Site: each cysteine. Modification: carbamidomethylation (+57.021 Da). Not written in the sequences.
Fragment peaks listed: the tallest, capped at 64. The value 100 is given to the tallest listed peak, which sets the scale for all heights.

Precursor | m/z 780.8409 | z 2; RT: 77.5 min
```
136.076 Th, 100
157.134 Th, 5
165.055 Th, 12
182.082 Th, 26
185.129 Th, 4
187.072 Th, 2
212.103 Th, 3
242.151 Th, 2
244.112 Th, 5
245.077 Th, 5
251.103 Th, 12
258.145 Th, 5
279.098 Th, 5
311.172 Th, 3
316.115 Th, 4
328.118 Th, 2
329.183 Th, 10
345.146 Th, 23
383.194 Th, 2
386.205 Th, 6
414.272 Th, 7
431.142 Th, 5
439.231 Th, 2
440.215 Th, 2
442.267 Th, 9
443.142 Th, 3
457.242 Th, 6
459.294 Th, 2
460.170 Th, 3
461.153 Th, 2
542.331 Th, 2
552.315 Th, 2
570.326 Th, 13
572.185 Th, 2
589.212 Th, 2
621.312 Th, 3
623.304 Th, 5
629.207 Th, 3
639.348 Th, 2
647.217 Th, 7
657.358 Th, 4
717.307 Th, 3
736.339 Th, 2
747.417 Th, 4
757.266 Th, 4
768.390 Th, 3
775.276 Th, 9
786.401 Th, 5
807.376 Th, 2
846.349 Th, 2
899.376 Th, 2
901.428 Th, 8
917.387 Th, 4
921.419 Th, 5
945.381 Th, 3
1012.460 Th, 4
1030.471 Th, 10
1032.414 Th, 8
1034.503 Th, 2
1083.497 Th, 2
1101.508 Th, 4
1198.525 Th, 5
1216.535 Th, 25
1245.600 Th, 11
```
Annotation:
y1 +Y: 182.082
y2 +Y: 345.146
y3 +D: 460.170
y6 +DEA: 775.276
b2 +AI: 185.129
b4 +SG: 329.183
b5 +L: 442.267
b6 +Q: 570.326
b7 +S: 657.358
b8 +E: 786.401
b9 +D: 901.428
b10 +E: 1030.471
b11 +A: 1101.508
b12 +D: 1216.535
y6-H2O: 757.266
b4-H2O: 311.172
b6-H2O: 552.315
b7-H2O: 639.348
b8-H2O: 768.390
b10-H2O: 1012.460
b11-H2O: 1083.497
b12-H2O: 1198.525
a2: 157.134
a5: 414.272
a6: 542.331
int AD: 187.072
int LQ: 242.151
int ED: 245.077
int DY-CO: 251.103
int ISG: 258.145
int DY: 279.098
int DEA: 316.115
int SGLQ: 386.205
int DEAD: 431.142
int SEDE: 461.153
immonium Y: 136.076
Sequence: AISGLQSEDEADYY (prob. 0.99)
Chemical formula: C67H97N15O28 | Mass error: +2.9 ppm | Share of listed intensity explained: 76% | Bonds covered: 11 of 13 | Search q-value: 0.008 | Residues the ladder does not order: A1-I2, S3-G4

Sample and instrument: The specimen is from Homo sapiens. The peptides result from digestion with chymotrypsin. The data were collected using HCD fragmentation.